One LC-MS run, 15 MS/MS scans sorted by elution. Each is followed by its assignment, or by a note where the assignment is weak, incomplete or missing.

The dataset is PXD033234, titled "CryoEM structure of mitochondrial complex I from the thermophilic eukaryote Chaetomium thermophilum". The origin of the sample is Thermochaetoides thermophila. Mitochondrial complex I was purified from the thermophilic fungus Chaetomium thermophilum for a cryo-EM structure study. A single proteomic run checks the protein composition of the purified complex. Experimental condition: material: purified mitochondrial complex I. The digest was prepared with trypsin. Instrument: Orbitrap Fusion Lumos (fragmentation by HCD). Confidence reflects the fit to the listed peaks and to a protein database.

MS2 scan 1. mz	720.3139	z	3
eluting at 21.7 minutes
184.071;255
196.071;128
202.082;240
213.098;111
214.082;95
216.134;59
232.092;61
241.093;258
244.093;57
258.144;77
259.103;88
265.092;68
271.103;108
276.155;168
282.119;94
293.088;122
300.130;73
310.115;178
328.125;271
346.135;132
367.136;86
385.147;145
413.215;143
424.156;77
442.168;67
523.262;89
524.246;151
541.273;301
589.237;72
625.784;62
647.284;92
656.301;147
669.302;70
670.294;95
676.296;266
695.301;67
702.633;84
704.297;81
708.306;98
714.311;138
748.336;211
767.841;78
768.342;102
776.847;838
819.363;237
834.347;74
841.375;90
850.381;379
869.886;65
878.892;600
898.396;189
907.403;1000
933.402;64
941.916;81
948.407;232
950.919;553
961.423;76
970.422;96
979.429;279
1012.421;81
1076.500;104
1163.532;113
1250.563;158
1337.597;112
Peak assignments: 184.071 (b3-H2O), 202.082 (b3), 214.082 (internal SGS-H2O), 216.134 (internal SK), 232.092 (internal SGS), 241.093 (b4-H2O), 244.093 (internal DQ), 258.144 (y2-H2O), 259.103 (b4), 276.155 (y2), 328.125 (b5-H2O), 346.135 (b5), 385.147 (b6-H2O), 413.215 (y3), 442.168 (b7-H2O), 523.262 (y4-H2O), 524.246 (y4-NH3), 541.273 (y4), 589.237 (b8-H2O), 625.784 (y10 2+), 656.301 (y5), 669.302 (y11 2+), 714.311 (precursor-H2O 3+), 748.336 (y13 2+), 767.841 (y14-H2O 2+), 768.342 (y14-H2O 2+ isotope), 776.847 (y14 2+), 819.363 (y6), 841.375 (y15-H2O 2+), 850.381 (y15 2+), 869.886 (y16-H2O 2+), 878.892 (y16 2+), 898.396 (y17-H2O 2+), 907.403 (y17 2+), 941.916 (y18-H2O 2+), 948.407 (y7), 950.919 (y18 2+), 970.422 (y19-H2O 2+), 979.429 (y19 2+), 1076.500 (y8), 1163.532 (y9), 1250.563 (y10), 1337.597 (y11)
Shortlist:
1. GGSGSGGFGGTSSSKEYDQHEK (prob. 0.99)
Formula: C88H131N27O37; Bonds covered: 17 of 21; Residues whose order the peaks leave open: G1-S3, G10-T11, E21-K22

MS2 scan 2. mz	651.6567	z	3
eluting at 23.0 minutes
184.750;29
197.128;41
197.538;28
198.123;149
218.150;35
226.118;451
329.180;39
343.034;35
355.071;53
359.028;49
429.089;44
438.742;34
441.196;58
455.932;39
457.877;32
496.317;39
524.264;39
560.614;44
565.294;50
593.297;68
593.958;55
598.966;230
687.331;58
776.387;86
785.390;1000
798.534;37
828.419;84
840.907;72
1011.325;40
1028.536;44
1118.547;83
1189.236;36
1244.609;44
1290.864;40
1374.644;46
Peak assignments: 197.128 (internal PV), 198.123 (internal PQ-CO), 218.150 (y2), 226.118 (internal PQ), 329.180 (y3-H2O), 441.196 (internal PVED), 565.294 (y10 2+), 598.966 (y16 3+), 687.331 (y12 2+), 776.387 (y14-H2O 2+), 785.390 (y14 2+), 828.419 (y7), 840.907 (y15-NH3 2+), 1028.536 (y9), 1244.609 (y11)
Shortlist:
1. SAPQPVEDTTVTKHDEAK (prob. 0.90)
Formula: C82H133N23O32; Bonds covered: 8 of 17; Residues whose order the peaks leave open: S1-A2, P3-Q4, P5-V6, T10-V11, T12-E16, A17-K18

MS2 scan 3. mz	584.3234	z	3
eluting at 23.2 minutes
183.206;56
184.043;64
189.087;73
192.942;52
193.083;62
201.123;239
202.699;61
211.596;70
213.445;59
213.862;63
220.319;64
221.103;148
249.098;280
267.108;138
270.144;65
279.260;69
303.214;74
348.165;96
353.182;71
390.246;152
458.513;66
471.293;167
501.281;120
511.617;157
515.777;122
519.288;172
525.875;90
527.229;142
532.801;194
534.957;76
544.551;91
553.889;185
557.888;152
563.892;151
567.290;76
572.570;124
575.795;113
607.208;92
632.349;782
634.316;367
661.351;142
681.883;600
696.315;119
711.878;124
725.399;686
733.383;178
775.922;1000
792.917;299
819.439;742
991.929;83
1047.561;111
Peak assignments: 189.087 (internal ST), 201.123 (b2), 249.098 (internal EH-H2O), 267.108 (internal EH), 532.801 (y8 2+), 632.349 (y10 2+), 681.883 (y11 2+), 725.399 (y12 2+), 775.922 (y13 2+), 819.439 (y14 2+), 1047.561 (y8-NH3)
Shortlist:
1. LSTSVAQPIREHREK (prob. 0.90)
Formula: C74H127N25O24; Bonds covered: 6 of 14; Residues whose order the peaks leave open: A6-Q7, P8-K15

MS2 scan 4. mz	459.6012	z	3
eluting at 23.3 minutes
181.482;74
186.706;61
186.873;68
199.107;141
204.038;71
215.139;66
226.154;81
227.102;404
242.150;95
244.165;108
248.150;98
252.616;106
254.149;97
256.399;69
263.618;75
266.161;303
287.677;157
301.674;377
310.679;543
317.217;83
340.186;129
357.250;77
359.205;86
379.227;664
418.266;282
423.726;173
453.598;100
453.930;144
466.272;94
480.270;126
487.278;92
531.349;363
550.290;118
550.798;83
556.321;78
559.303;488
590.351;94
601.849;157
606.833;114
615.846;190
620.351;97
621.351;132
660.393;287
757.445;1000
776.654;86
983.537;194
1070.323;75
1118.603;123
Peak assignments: 199.107 (internal PE-CO), 215.139 (internal LT), 226.154 (internal KP), 227.102 (internal PE), 248.150 (b2-H2O), 266.161 (b2), 301.674 (b5-H2O 2+), 310.679 (b5 2+), 317.217 (y3), 340.186 (internal PEL), 359.205 (b6 2+), 379.227 (y7 2+), 418.266 (y4), 423.726 (b7 2+), 453.598 (precursor-H2O 3+), 453.930 (precursor-NH3 3+), 480.270 (b8 2+), 531.349 (y5), 556.321 (y10 2+), 559.303 (b10 2+), 615.846 (b11 2+), 620.351 (b5), 660.393 (y6), 757.445 (y7), 983.537 (y9)
Shortlist:
1. HKKPEPELTGLK (prob. 0.99)
Formula: C62H105N17O18; Bonds covered: 9 of 11; Residues whose order the peaks leave open: H1-K2, P4-E5

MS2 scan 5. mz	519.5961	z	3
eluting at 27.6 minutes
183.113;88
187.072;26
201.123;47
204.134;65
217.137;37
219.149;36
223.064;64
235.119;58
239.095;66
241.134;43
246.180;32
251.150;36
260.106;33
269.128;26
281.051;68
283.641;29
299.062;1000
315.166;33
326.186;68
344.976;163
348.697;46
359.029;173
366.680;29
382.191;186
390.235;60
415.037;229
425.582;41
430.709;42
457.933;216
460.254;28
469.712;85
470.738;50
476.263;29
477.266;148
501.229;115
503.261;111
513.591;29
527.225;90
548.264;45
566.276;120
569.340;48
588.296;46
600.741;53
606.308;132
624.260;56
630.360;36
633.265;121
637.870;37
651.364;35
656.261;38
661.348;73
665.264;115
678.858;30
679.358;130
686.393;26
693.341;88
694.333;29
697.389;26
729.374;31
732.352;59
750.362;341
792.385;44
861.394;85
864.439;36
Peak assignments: 217.137 (a2), 246.180 (y2), 283.641 (b5 2+), 366.680 (y8-H2O 2+), 382.191 (b3), 390.235 (y4), 430.709 (y9-H2O 2+), 477.266 (y5), 513.591 (precursor-H2O 3+), 548.264 (b5-H2O), 566.276 (b5), 588.296 (y12 2+), 606.308 (y6), 651.364 (a6), 661.348 (b6-H2O), 679.358 (b6), 693.341 (y7), 732.352 (y8-H2O), 750.362 (y8), 861.394 (y9-NH3), 864.439 (b8)
Shortlist:
1. MLHPSLQGSESGSVK (prob. 0.99)
Formula: C65H109N19O23S; Bonds covered: 9 of 14; Residues whose order the peaks leave open: M1-H3, P4-S5, G12-S13, V14-K15

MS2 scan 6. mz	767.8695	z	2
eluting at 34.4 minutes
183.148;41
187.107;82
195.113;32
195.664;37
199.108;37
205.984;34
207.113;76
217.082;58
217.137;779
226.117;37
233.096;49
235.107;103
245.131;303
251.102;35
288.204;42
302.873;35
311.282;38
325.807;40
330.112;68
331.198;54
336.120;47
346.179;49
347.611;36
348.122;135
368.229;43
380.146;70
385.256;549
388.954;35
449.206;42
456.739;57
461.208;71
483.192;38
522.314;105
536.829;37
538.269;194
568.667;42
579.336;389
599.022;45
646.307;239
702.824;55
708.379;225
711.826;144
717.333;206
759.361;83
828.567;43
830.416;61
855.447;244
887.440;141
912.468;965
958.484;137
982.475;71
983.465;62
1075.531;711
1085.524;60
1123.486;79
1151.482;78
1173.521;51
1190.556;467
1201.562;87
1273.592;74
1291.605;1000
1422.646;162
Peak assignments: 207.113 (a2), 235.107 (b2), 449.206 (b4), 717.333 (y6), 759.361 (precursor-NH3 2+), 830.416 (y7), 887.440 (y8), 958.484 (y9), 1201.562 (y11)
Shortlist:
1. YAVDQAGLPAQMDR (prob. 0.90)
Formula: C65H103N19O22S; Bonds covered: 7 of 13; Residues whose order the peaks leave open: Y1-A2, P9-R14

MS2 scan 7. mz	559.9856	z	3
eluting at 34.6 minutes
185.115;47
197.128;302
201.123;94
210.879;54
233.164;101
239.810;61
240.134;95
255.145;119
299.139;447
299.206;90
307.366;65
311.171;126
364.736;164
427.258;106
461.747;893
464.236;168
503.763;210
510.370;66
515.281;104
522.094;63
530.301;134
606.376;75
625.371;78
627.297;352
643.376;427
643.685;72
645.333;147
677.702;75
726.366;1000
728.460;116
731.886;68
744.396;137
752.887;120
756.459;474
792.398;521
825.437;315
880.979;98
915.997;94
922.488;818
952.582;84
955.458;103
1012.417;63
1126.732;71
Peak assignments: 197.128 (internal PV), 201.123 (internal VT), 299.206 (b3), 427.258 (b9 2+), 461.747 (y8 2+), 464.236 (y4), 625.371 (b7-H2O), 627.297 (y5), 643.376 (b7), 726.366 (y6), 756.459 (b8), 825.437 (y7), 922.488 (y8), 952.582 (b10)
Shortlist:
1. LKGVTSGIPVVYSTEK (prob. 0.90)
Formula: C76H128N18O24; Bonds covered: 7 of 15; Residues whose order the peaks leave open: L1-G3, V4-G7, S13-K16

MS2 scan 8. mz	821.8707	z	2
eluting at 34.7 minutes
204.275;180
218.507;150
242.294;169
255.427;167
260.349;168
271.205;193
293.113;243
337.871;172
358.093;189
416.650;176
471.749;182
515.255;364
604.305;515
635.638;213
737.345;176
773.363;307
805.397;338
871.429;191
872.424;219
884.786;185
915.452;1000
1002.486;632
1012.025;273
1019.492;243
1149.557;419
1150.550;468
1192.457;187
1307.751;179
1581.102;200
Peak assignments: 604.305 (y6), 915.452 (y9), 1002.486 (y10), 1149.557 (y11), 1150.550 (y11 isotope)
Shortlist:
1. GADSYFSPVDSPASSR (prob. 0.90)
Formula: C70H103N19O27; Bonds covered: 4 of 15; Residues whose order the peaks leave open: G1-Y5, P8-D10, S11-R16

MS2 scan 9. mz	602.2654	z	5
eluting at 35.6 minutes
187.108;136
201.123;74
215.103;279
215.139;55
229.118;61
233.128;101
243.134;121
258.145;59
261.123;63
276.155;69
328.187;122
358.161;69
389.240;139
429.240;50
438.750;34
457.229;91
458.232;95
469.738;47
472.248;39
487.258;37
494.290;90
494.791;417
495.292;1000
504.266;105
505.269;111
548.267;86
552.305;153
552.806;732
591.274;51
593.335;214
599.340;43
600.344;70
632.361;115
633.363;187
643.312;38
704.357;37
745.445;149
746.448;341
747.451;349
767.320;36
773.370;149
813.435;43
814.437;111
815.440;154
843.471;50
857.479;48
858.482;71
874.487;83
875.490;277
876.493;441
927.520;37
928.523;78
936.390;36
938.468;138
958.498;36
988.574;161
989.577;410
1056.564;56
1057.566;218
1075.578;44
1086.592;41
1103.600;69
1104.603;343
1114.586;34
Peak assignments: 258.145 (y2-H2O), 276.155 (y2), 767.320 (b14 2+), 936.390 (y9)
Shortlist:
1. EHHTFGSDDHLGEALYYVDDSNTGAEK (prob. 0.60)
2. another sequence or form (prob. 0.40)

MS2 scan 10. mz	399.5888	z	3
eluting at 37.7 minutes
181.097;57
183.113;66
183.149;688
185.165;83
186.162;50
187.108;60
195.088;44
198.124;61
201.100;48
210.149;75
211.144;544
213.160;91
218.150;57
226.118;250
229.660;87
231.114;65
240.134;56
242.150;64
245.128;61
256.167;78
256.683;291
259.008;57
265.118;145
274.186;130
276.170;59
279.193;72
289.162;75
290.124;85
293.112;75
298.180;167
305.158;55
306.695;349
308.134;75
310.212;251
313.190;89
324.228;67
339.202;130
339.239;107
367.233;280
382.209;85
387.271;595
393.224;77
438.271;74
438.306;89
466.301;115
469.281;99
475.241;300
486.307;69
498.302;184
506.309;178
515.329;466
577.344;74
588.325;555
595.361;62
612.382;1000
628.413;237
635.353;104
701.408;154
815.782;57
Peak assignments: 274.186 (y2), 276.170 (b2), 298.180 (y5-NH3 2+), 306.695 (y5 2+), 310.212 (internal PLV), 339.202 (internal PQL), 339.239 (internal KPL), 387.271 (y3), 438.271 (internal LVPQ), 438.306 (internal KPLV), 469.281 (b4-NH3), 486.307 (b4), 498.302 (y4-NH3), 515.329 (y4), 595.361 (y5-NH3), 612.382 (y5)
Shortlist:
1. FKPLVPQLVR (prob. 0.99)
Formula: C58H97N15O12; Bonds covered: 6 of 9; Residues whose order the peaks leave open: F1-K2, P3-L4, V9-R10

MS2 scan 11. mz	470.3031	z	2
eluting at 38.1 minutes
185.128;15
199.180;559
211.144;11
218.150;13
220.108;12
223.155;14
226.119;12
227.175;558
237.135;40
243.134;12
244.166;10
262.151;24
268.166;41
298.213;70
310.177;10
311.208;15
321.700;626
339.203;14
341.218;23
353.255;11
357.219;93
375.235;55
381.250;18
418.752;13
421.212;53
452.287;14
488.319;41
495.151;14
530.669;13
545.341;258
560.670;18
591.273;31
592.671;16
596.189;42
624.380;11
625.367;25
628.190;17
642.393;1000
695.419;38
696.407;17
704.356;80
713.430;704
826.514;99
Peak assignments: 185.128 (internal LA), 199.180 (a2), 226.119 (internal APG), 227.175 (b2), 262.151 (y2), 268.166 (internal PGL), 298.213 (b3), 321.700 (y6 2+), 339.203 (internal LAPG), 357.219 (y7 2+), 375.235 (y3), 381.250 (internal PGLI), 452.287 (b5), 488.319 (y4), 545.341 (y5), 624.380 (y6-H2O), 625.367 (y6-NH3), 642.393 (y6), 695.419 (y7-H2O), 696.407 (y7-NH3), 713.430 (y7), 826.514 (y8)
Shortlist:
1. LLAPGLISR (prob. 0.99)
Formula: C43H78N12O11; Bonds covered: 7 of 8; Residues whose order the peaks leave open: S8-R9

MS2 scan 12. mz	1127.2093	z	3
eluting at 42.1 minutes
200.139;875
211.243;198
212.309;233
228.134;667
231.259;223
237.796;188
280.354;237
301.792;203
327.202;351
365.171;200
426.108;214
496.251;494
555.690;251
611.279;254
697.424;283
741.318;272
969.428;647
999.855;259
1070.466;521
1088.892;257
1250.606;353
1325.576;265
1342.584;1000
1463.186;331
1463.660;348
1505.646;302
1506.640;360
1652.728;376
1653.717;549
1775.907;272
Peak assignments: 200.139 (a2), 228.134 (b2), 327.202 (b3), 496.251 (y4), 611.279 (y5), 697.424 (b6), 969.428 (y9), 1070.466 (y10), 1342.584 (y13), 1505.646 (y14), 1506.640 (y14 isotope), 1652.728 (y15)
Shortlist:
1. NIVEKLEESGKNC[Carbamidomethyl]IIFYGSQTGTAEDYASR (prob. 0.90)
Formula: C145H227N39O52S; Bonds covered: 10 of 29; Residues whose order the peaks leave open: N1-I2, E4-L6, E7-I15, G18-Q20, G22-E25, Y27-R30

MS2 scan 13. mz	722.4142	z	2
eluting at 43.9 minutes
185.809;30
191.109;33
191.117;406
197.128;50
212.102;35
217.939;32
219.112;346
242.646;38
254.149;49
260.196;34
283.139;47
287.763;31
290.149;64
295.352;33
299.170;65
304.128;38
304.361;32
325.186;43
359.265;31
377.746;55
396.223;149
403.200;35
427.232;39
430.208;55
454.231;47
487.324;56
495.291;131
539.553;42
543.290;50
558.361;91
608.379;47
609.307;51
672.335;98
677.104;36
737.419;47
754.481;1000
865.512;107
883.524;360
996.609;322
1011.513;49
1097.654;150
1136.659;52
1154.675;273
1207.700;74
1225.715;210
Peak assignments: 191.117 (a2), 197.128 (internal PV), 219.112 (b2), 260.196 (y2), 290.149 (b3), 299.170 (internal VAQ), 359.265 (y3), 377.746 (y7 2+), 396.223 (internal PVAQ), 430.208 (b5-H2O), 487.324 (y4), 495.291 (internal PVAQV), 543.290 (b6-H2O), 558.361 (y5), 608.379 (internal PVAQVL), 672.335 (b7-H2O), 754.481 (y7), 865.512 (y8-H2O), 883.524 (y8), 996.609 (y9), 1097.654 (y10), 1136.659 (y11-H2O), 1154.675 (y11), 1207.700 (y12-H2O), 1225.715 (y12)
Shortlist:
1. AFAGTLEPVAQVLK (prob. 0.99)
Formula: C67H110N16O19; Bonds covered: 10 of 13; Residues whose order the peaks leave open: A1-F2, P8-V9, L13-K14

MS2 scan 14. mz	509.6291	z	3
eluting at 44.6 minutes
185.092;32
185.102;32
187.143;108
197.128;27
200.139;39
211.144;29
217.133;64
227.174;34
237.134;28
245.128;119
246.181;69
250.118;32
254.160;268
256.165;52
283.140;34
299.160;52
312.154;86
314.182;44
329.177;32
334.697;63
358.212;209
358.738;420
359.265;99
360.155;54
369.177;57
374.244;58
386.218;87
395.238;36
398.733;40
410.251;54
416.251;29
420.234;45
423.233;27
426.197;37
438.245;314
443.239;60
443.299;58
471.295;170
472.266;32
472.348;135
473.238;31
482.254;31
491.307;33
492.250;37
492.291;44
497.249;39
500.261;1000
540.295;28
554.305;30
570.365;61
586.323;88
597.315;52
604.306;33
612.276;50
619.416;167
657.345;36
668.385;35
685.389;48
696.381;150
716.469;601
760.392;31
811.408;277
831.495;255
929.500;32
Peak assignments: 197.128 (internal PV), 200.139 (b2), 217.133 (internal PF-CO), 227.174 (internal IL), 245.128 (internal PF), 246.181 (y2), 299.160 (b6 2+), 312.154 (internal PVD), 358.212 (internal PFI), 358.738 (y6 2+), 359.265 (y3), 360.155 (internal DPF), 369.177 (internal GPVD), 374.244 (internal FIL), 386.218 (b3), 416.251 (y7 2+), 443.239 (b4), 471.295 (internal PFIL), 472.266 (a5), 472.348 (y4), 473.238 (internal DPFI), 482.254 (b5-H2O), 500.261 (b5), 570.365 (internal PFILV), 597.315 (b6), 619.416 (y5), 668.385 (a7), 696.381 (b7), 716.469 (y6), 811.408 (b8), 831.495 (y7)
Shortlist:
1. KAWGGPVDPFILVK (prob. 0.99)
Formula: C75H115N17O17; Bonds covered: 11 of 13; Residues whose order the peaks leave open: K1-A2, V13-K14

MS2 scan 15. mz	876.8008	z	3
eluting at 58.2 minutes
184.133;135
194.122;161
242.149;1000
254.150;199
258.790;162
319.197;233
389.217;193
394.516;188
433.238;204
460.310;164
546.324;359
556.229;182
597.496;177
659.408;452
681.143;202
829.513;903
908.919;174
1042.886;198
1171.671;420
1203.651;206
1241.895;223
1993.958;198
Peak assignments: 242.149 (b2), 254.150 (internal PGV), 319.197 (y3), 389.217 (b3), 433.238 (y4), 546.324 (y5), 659.408 (y6), 829.513 (y8), 1171.671 (y11)
Shortlist:
1. IQFPGVADSINSDLDNLGILLNATK (prob. 0.90)
Formula: C116H190N30O39; Bonds covered: 8 of 24; Residues whose order the peaks leave open: I1-Q2, P4-L14, D15-L17, G18-I19, A23-K25